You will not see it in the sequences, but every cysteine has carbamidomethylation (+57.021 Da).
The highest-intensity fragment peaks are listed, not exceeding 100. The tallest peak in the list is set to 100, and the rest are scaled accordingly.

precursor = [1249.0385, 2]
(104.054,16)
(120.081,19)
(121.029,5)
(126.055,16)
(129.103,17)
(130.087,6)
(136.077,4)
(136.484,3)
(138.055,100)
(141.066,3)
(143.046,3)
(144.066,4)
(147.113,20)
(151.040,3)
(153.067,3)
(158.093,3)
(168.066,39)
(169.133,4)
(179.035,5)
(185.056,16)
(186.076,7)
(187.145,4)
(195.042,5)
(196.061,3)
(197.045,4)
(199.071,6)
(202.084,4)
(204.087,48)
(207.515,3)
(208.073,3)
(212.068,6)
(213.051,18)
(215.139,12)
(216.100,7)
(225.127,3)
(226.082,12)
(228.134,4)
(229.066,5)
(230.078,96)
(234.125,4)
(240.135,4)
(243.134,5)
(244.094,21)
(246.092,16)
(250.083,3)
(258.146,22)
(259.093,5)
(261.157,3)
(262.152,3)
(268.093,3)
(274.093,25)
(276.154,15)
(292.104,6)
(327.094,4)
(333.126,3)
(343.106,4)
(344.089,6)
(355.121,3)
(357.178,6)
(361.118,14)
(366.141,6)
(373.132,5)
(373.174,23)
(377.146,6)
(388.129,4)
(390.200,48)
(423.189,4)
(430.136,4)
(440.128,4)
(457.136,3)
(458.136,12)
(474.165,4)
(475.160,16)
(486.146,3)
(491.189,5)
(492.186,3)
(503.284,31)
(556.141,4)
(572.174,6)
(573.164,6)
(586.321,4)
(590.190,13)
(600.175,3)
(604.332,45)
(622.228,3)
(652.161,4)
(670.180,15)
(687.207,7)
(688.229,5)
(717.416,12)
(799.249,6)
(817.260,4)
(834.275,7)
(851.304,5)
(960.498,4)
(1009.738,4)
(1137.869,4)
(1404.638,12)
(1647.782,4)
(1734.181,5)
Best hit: DNMNDNFLEGEEENELTLNEK
Probability correct: 99%
Other candidates: nothing close
PTMs: none | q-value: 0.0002 | Order not fixed by the main ion series: D1-N2, N6-F7, L8-E9, G10-E13, N14-E15
Fragment annotation:
| m/z | ion |
|---|---|
| 104.054 | imm. M |
| 120.081 | imm. F |
| 129.103 | y1-H2O |
| 130.087 | y1-NH3 |
| 147.113 | y1 |
| 187.145 | int LT-CO |
| 202.084 | a2 |
| 212.068 | b2-H2O |
| 213.051 | b2-NH3 |
| 215.139 | int LT |
| 216.100 | int EN-CO |
| 226.082 | int EN-H2O |
| 228.134 | int LN |
| 230.078 | b2 |
| 243.134 | int LE |
| 244.094 | int EN |
| 246.092 | int NM |
| 258.146 | y2-H2O |
| 259.093 | int EE |
| 276.154 | y2 |
| 333.126 | a3 |
| 343.106 | b3-H2O |
| 344.089 | b3-NH3 |
| 357.178 | int NEL |
| 361.118 | b3 |
| 373.174 | y3-NH3 |
| 377.146 | int DNF |
| 390.200 | y3 |
| 458.136 | b4-NH3 |
| 475.160 | b4 |
| 491.189 | int NDNF |
| 503.284 | y4 |
| 572.174 | b5-H2O |
| 573.164 | b5-NH3 |
| 586.321 | y5-H2O |
| 590.190 | b5 |
| 604.332 | y5 |
| 687.207 | b6-NH3 |
| 717.416 | y6 |
| 834.275 | b7-NH3 |
| 851.304 | b7 |
| 960.498 | y8 |
| 1404.638 | y12 |

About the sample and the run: The sample material stems from Homo sapiens. Enzyme used for proteolysis: trypsin. The instrument in this experiment was Q Exactive; ions were fragmented by HCD.